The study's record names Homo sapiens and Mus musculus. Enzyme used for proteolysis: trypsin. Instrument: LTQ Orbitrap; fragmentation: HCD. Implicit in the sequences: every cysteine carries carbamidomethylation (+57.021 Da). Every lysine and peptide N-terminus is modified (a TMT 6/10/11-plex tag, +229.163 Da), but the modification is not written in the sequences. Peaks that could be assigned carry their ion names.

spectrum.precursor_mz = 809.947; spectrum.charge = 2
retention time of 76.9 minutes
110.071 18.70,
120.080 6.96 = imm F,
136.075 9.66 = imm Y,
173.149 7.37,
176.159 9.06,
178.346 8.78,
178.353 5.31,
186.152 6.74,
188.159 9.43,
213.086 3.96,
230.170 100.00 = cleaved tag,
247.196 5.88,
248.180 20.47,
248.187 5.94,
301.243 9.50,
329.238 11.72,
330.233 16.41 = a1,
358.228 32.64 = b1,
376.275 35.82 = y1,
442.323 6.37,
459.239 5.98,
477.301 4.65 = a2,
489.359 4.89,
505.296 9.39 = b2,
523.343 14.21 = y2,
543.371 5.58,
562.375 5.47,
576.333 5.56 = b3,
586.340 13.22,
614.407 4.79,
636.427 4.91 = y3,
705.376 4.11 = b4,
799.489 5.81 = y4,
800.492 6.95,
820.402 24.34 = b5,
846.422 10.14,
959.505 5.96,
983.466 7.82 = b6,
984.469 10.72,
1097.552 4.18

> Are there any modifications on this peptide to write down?
Modifications to report: none.

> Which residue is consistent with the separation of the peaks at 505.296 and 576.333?
A gap of 71.037 fits alanine (A), residue mass 71.037.

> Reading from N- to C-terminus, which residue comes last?
K, that is, lysine.

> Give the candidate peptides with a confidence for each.
QFAEDYIFK [almost certain]

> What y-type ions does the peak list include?
y1, y2, y3 and y4.

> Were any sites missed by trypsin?
No missed cleavages.

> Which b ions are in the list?
b1, b2, b3, b4, b5 and b6.

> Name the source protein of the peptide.
5'-3' exoribonuclease 2 (XRN2, Q9H0D6, Homo sapiens), residues 759 to 767.